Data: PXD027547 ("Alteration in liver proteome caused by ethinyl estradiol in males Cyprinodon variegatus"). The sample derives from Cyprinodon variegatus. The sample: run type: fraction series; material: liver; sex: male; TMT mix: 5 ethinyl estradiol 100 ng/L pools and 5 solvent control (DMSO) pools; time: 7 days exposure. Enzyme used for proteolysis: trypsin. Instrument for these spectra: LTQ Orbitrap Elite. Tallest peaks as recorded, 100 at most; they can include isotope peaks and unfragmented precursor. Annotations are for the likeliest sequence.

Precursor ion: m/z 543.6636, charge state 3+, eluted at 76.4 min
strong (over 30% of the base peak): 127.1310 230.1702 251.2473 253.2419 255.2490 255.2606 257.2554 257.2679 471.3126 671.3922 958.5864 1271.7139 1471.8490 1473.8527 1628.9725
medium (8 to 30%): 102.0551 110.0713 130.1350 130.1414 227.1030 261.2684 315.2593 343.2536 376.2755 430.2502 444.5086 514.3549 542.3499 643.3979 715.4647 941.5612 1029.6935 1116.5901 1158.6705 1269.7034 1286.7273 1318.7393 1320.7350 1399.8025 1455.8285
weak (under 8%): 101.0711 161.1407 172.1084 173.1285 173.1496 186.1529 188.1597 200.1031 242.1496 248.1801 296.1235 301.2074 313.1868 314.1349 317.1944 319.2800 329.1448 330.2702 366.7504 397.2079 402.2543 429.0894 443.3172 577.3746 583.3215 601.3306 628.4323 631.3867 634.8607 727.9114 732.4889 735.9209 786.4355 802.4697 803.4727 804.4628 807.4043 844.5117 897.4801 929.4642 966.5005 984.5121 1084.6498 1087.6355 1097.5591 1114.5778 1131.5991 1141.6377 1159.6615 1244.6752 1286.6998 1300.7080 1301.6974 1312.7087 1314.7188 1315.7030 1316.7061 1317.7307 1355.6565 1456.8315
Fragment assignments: 376.2755 = y1, 732.4889 = y4, 366.7504 = y4^2+, 958.5864 = y6, 1087.6355 = y7, 1158.6705 = y8, 1286.7273 = y9, 343.2536 = b1, 471.3126 = b2, 671.3922 = b4, 897.4801 = b6, 984.5121 = b7, 628.4323 = y3-NH3, 715.4647 = y4-NH3, 844.5117 = y5-NH3, 941.5612 = y6-NH3, 1141.6377 = y8-NH3, 1269.7034 = y9-NH3, 634.8607 = y9-H2O^2+, 966.5005 = b7-H2O, 315.2593 = a1, 443.3172 = a2, 514.3549 = a3, 643.3979 = a4, 1628.9725 = prec, 296.1235 = int(PES-H2O), 314.1349 = int(PES), 329.1448 = int(QAE), 583.3215 = int(PESLR), 101.0711 = imm(Q), 102.0551 = imm(E), 230.1702 = whole tag, 127.1310 = reporter ion, 130.1350 = reporter ion, 130.1414 = reporter ion
Peptide candidates:
1. [TMT6plex]-LQAEPESLRK[TMT6plex] - confident
Theoretical neutral mass: 1627.9663 Da
Error: +1.6 ppm
Share of listed intensity explained: 40%
Backbone bonds with an ion: 7 of 9
Residues the ladder does not order: P5-E6, L8-R9